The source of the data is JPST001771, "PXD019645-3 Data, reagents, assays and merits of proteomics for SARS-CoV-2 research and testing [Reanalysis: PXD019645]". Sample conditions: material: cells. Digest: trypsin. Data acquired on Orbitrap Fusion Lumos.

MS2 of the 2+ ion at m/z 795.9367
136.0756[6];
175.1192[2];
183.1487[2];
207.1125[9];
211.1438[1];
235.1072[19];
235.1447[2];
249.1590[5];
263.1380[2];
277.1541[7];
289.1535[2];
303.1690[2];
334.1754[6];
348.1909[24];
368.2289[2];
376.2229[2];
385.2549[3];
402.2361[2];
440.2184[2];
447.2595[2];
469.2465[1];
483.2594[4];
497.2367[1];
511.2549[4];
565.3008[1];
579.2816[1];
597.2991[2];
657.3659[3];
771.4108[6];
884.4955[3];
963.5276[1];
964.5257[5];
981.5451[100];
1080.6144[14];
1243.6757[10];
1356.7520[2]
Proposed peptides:
* AYLYVPLNGSQPIR	high, 99%
Mods: none
Formula: C74H115N19O20
Precursor mass error: +1.4 ppm
Bond coverage: 9 of 13
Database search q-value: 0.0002
Precursor neutral mass: 1589.859 Da
Order not shown by the fragments: A1-Y2, G9-Q11, P12-I13
Assignments:
y9	981.5451
b3	348.1909
b2	235.1072
y10	1080.6144
y11	1243.6757
a2	207.1125
internal YL	277.1541
Imm-Y	136.0756
y7	771.4108
internal YL-CO	249.1590
y9-NH3	964.5257
b4	511.2549
a4	483.2594
y3	385.2549
y8	884.4955
y6	657.3659
internal LYV	376.2229
internal YLY	440.2184
internal PLNGSQ	597.2991
y12	1356.7520
y1	175.1192
internal PL-CO	183.1487
y3-NH3	368.2289
internal YV	263.1380
internal YV-CO	235.1447
y9-H2O	963.5276
internal PL	211.1438